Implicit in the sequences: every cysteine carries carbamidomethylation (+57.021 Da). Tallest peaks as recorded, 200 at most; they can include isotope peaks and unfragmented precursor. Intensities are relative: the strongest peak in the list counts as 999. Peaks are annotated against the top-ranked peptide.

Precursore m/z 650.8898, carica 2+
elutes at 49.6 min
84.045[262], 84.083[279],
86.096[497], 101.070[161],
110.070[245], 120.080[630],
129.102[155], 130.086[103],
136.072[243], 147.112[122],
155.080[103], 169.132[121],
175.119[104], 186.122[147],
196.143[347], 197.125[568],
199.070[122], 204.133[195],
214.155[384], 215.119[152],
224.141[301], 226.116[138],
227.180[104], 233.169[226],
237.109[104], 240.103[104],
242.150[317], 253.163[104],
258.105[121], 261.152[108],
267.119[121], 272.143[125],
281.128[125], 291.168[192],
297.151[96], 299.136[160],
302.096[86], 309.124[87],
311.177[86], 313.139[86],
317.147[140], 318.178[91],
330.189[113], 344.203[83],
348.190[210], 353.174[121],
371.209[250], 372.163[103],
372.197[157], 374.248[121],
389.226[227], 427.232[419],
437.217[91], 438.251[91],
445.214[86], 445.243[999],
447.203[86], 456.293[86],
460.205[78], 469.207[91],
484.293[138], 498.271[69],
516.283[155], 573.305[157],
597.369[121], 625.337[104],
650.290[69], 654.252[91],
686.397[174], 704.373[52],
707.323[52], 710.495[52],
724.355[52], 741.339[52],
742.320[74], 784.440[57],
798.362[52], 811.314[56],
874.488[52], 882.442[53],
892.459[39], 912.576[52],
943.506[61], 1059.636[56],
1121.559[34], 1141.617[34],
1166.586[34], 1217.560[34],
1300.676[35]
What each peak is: 147.11: y1, 204.13: y2, 291.17: y3, 348.19: y4, 445.24: y5, 516.28: y6, 573.31: y7, 686.40: y8, 1059.64: y11, 242.15: b2, 389.23: b3, 129.10: y1-H2O, 130.09: y1-NH3, 427.23: y5-H2O, 498.27: y6-H2O, 224.14: b2-H2O, 371.21: b3-H2O, 372.20: b3-NH3, 484.29: b4-H2O, 597.37: b5-H2O, 101.07: a1, 214.16: a2, 299.14: int. PGSG, 374.25: int. LFL, 84.05: immonium Q-NH3, 86.10: immonium L/I, 120.08: immonium F
Call: QLFLIIGAPGSGK
Est. probability: 99%
Calculated mass: 1299.7551 Da | Mass error: +7.7 ppm | Matched intensity: 50% | Backbone bonds with an ion: 10 of 12 | Observed mass: 1299.765 Da | Residues the ladder does not order: Q1-L2

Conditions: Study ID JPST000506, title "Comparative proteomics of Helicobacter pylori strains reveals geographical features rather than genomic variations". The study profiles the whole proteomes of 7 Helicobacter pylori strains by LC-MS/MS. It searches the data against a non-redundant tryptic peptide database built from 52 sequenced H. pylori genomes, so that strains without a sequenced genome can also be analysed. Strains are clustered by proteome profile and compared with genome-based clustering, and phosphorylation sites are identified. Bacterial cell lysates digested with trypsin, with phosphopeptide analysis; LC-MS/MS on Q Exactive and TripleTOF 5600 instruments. Experimental condition: organism: Helicobacter pylori. Protease used: trypsin.